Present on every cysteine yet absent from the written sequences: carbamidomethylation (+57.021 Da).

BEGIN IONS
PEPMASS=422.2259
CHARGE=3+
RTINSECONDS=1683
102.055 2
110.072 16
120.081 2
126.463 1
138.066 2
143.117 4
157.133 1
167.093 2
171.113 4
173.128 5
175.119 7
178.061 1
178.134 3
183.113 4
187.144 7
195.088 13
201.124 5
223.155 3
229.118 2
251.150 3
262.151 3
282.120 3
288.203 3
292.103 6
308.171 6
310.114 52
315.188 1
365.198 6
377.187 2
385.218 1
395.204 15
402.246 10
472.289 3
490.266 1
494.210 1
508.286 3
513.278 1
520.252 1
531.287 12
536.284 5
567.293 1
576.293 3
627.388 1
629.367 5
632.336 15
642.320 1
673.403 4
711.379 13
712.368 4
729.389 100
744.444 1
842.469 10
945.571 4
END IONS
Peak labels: y1 +R = 175.119; y2 +L = 288.203; y3 +N = 402.246; y4 +E = 531.287; y5 +T = 632.336; y6 +P = 729.389; y6++ = 365.198; y7 +I = 842.469; y8++ +H = 490.266; y10++ +DG = 576.293; b2 +LD = 229.118; b5 +GHI = 536.284; y3-NH3 = 385.218; y4-H2O = 513.278; y6-H2O = 711.379; y6-NH3 = 712.368; y10-H2O++ = 567.293; a2 = 201.124; a5 = 508.286; internal GH-CO = 167.093; internal GH = 195.088; internal HI-CO = 223.155; internal HI = 251.150; internal GHI = 308.171; internal DGH = 310.114; immonium E = 102.055; immonium H = 110.072
Top candidate: LDGHIPTENLR
Estimated probability: 0.99
Modifications: none
Elemental formula: C54H89N17O18
Calculated monoisotopic mass: 1263.6571 Da
Precursor error: -1.0 ppm
Bonds covered: 10 of 10
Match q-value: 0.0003
Protein: ABC transporter domain-containing protein (SMACR_02792, A0A8S8ZVH1)
Location: 218-228
Neutral mass: 1263.656 Da
Peptide ends: one end was not made by the enzyme
Order taken from the database: none

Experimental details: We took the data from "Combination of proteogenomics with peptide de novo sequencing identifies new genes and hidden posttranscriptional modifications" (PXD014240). organism=Sordaria macrospora. Conditions of this sample: strain: R19027 (wild type); genotype: wild type; genome: PRJNA391581; material: mycelium; time: 7 days; medium: BMM liquid medium; method: trypsin digestion, pH 8. The digest was prepared with trypsin.